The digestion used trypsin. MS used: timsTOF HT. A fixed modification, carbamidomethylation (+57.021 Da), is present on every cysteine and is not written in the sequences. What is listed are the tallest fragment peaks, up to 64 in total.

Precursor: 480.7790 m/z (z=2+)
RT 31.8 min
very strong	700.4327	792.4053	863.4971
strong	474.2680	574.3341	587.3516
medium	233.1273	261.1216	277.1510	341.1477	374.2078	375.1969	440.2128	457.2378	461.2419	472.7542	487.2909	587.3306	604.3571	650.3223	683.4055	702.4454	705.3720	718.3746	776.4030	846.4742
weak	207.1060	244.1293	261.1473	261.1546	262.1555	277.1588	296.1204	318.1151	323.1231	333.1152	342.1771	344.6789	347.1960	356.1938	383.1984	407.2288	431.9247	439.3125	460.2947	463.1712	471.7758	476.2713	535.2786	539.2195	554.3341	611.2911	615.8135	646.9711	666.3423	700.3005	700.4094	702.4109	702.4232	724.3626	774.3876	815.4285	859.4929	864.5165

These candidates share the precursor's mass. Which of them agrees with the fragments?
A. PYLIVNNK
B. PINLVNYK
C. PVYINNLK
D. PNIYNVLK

A - PYLIVNNK.

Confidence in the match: 99%
Labelled peaks: {"233.1273": "a2", "244.1293": "y2-NH3", "261.1216": "b2", "261.1546": "y2", "356.1938": "b3-H2O", "374.2078": "b3", "375.1969": "y3", "457.2378": "y4-NH3", "471.7758": "precursor-H2O^2", "474.2680": "y4", "487.2909": "b4", "587.3516": "y5", "683.4055": "y6-NH3", "700.4094": "b6", "700.4327": "y6", "846.4742": "y7-NH3", "863.4971": "y7"}